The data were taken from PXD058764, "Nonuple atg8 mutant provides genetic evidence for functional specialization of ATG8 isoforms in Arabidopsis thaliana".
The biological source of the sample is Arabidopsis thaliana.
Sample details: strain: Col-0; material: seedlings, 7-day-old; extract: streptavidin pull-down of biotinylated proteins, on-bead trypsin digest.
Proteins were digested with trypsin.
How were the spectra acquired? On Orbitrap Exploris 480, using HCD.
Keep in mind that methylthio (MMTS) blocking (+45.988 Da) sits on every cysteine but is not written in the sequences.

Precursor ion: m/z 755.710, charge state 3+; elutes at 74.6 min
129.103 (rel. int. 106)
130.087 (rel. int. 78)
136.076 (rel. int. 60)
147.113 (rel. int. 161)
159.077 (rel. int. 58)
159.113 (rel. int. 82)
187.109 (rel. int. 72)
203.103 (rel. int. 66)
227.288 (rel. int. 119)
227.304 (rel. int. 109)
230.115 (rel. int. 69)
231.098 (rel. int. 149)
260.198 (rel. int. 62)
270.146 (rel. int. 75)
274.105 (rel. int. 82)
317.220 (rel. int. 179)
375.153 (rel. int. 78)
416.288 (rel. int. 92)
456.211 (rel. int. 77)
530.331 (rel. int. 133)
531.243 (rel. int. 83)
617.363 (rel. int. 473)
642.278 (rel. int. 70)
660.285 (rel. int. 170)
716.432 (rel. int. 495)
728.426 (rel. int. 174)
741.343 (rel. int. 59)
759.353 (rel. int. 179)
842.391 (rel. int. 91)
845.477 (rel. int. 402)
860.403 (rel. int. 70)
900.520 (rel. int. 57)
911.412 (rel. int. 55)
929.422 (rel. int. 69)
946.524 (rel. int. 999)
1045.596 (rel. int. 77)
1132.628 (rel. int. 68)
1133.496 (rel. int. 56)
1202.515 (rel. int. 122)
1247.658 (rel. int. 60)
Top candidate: VSTQDEVTSADSVTEVSNVGLK (confidence 0.99)
PTMs: none; Calculated monoisotopic mass: 2264.1020 Da; Matched intensity: 89%; Bonds covered: 17 of 21; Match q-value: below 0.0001; Observed mass: 2264.108 Da; Order not shown by the fragments: V1-S2, T3-D5, S9-A10
Ions assigned: [(129.103, "y1-H2O"), (130.087, "y1-NH3"), (147.113, "y1"), (159.077, "internal SA"), (159.113, "y3++"), (187.109, "b2"), (203.103, "internal TE-CO"), (230.115, "internal TQ"), (231.098, "internal TE"), (260.198, "y2"), (270.146, "b3-H2O"), (274.105, "internal SAD"), (317.220, "y3"), (375.153, "internal TSAD"), (416.288, "y4"), (530.331, "y5"), (531.243, "b5"), (617.363, "y6"), (642.278, "b6-H2O"), (660.285, "b6"), (716.432, "y7"), (741.343, "b7-H2O"), (759.353, "b7"), (842.391, "b8-H2O"), (845.477, "y8"), (860.403, "b8"), (929.422, "b9-H2O"), (946.524, "y9"), (1045.596, "y10"), (1132.628, "y11"), (1133.496, "b11"), (1202.515, "b12-H2O"), (1247.658, "y12")]